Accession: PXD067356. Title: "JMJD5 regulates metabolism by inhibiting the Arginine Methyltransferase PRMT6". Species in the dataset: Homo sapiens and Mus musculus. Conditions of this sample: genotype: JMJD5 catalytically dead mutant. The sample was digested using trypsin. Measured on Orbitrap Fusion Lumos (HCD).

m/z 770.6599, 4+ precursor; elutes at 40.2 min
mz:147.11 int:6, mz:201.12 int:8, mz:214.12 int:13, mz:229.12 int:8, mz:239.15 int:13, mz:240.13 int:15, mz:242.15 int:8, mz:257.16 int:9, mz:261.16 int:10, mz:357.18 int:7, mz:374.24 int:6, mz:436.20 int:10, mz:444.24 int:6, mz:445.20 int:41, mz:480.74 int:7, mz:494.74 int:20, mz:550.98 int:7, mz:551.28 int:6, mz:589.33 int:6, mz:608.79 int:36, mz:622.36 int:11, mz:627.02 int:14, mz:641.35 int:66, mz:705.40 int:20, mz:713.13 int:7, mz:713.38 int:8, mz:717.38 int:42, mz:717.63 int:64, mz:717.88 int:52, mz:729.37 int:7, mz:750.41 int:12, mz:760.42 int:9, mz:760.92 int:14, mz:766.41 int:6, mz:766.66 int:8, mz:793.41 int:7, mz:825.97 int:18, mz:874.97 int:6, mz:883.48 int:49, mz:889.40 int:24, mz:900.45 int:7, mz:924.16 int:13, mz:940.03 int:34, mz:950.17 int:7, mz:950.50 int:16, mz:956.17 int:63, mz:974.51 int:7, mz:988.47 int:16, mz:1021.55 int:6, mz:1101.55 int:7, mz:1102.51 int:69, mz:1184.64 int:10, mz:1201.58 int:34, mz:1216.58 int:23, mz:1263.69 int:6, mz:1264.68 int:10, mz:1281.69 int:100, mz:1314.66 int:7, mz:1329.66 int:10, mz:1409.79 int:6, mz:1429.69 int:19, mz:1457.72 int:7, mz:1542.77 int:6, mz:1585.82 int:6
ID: (carb)-GLPTGRSSTSDVLDIQKPPLSHQTFLNK
ID confidence: 0.50
Fragment assignments:
mz,ion
147.11,y1
261.16,y2
374.24,y3
622.36,y5
750.41,y6
444.24,y7++
974.51,y8
1184.64,y10
1281.69,y11
641.35,y11++
1409.79,y12
705.40,y12++
825.97,y14++
550.98,y14+++
883.48,y15++
589.33,y15+++
940.03,y16++
627.02,y16+++
956.17,y26+++
717.38,y26++++
214.12,b2
900.45,b9
1102.51,b11
1201.58,b12
1314.66,b13
1429.69,b14
1542.77,b15
1263.69,y11-H2O
1264.68,y11-NH3
760.42,y13-H2O++
760.92,y13-NH3++
874.97,y15-NH3++
766.41,prec-NH3++++
201.12,int. LS
229.12,int. LD
242.15,int. IQ
257.16,int. QK
357.18,int. DIQ
717.63,y26++++ M+1
717.88,y26++++ M+2
766.66,prec-NH3++++ M+1